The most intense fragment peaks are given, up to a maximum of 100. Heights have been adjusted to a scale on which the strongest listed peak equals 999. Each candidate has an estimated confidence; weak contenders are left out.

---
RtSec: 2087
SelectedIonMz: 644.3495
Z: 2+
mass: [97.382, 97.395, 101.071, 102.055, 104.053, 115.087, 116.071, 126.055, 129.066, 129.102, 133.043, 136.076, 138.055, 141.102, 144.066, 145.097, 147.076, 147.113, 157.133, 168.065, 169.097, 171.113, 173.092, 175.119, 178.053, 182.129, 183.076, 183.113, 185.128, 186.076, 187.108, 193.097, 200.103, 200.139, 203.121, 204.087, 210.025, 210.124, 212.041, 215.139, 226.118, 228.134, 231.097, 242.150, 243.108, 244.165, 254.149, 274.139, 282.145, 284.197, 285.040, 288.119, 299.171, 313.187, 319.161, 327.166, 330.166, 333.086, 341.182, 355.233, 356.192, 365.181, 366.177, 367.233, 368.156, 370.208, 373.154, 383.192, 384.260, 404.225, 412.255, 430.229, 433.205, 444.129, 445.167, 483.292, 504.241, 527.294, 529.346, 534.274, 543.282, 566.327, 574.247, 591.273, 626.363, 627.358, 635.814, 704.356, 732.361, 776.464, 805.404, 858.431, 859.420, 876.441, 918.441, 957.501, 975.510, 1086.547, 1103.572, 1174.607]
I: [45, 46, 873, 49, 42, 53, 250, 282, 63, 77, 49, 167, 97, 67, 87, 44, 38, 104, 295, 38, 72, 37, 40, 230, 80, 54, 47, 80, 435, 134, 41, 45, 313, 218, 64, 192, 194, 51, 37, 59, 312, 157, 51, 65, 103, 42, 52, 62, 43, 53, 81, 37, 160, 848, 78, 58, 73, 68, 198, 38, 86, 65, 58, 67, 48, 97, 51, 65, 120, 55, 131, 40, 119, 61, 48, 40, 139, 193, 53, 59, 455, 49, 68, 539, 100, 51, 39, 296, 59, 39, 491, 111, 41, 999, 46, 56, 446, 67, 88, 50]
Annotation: {"147.113": "y1 +K", "319.161": "y3 +GD", "433.205": "y4 +N", "504.241": "y5 +A", "591.273": "y6 +S", "704.356": "y7 +I", "805.404": "y8 +T", "876.441": "y9 +A", "975.510": "y10 +V", "1103.572": "y11 +Q", "1174.607": "y12 +A", "185.128": "b2 +IA", "313.187": "b3 +Q", "412.255": "b4 +V", "483.292": "b5 +A", "129.102": "y1-18", "574.247": "y6-17", "858.431": "y9-18", "859.420": "y9-17", "957.501": "y10-18", "1086.547": "y11-17", "543.282": "y11-18^2+", "566.327": "b6-18", "157.133": "a2", "384.260": "a4", "145.097": "internal-AT-28", "171.113": "internal-VA", "173.092": "internal-AT", "200.103": "internal-AQ", "200.139": "internal-QV-28", "215.139": "internal-TI", "228.134": "internal-QV", "243.108": "internal-ANG", "299.171": "internal-AQV", "370.208": "internal-AQVA", "101.071": "immonium Q"}
Top candidate: IAQVATISANGDK (99%)
Formula: C54H94N16O20 | Backbone bonds with an ion: 11 of 12 | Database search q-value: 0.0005 | Protein: Heat shock protein 60 (PLOB_00041239, A0ABN8PBM7) | Measured neutral mass: 1286.684 Da

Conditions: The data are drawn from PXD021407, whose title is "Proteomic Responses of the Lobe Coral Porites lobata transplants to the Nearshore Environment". This one is from Porites lobata. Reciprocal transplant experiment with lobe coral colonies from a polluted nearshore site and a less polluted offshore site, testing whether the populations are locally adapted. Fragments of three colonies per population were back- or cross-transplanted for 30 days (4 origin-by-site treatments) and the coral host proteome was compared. Recorded for this sample: material: coral fragment; extract: host S9 post-mitochondrial protein fraction, tryptic digest. Digest: trypsin. Recorded with HCD fragmentation (instrument: Q Exactive).